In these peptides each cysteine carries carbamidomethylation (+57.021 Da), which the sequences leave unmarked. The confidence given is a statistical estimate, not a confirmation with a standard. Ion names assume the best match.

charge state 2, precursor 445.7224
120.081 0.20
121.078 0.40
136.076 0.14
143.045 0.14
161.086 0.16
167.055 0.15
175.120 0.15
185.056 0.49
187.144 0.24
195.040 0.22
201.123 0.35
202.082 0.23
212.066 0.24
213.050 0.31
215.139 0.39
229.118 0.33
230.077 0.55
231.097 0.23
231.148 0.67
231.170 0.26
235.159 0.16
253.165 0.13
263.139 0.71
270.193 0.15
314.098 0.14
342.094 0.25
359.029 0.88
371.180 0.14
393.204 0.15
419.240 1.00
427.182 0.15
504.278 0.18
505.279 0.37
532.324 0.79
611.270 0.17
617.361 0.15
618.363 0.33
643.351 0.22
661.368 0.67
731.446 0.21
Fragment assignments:
y(2) 263.139
y(3) 419.240
y(4) 532.324
y(5) 661.368
b(2) 230.077
y(5)-H2O 643.351
b(2)-H2O 212.066
b(2)-NH3 213.050
b(3)-NH3 342.094
a(2) 202.082
LR internal 270.193
imm(F) 120.081
Putative peptide: DNELRPF (0.95)
PTMs: none; Calculated monoisotopic mass: 889.4294 Da; Bond coverage: 4 of 6; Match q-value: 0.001; Observed mass: 889.430 Da; Specificity: one end was not made by the enzyme; Order taken from the database: D1-N2, P6-F7

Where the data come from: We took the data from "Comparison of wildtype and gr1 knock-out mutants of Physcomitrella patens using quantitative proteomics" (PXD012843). In terms of species, the sample is from Physcomitrium patens. Conditions of this sample: material: protonema; treatment: high light; time: 1 h; mixed genotypes: wild type background (plastid roGFP2 sensor line) and gr1 knockout. Digestion protease: trypsin. The instrument in this experiment was Q Exactive; ions were fragmented by HCD.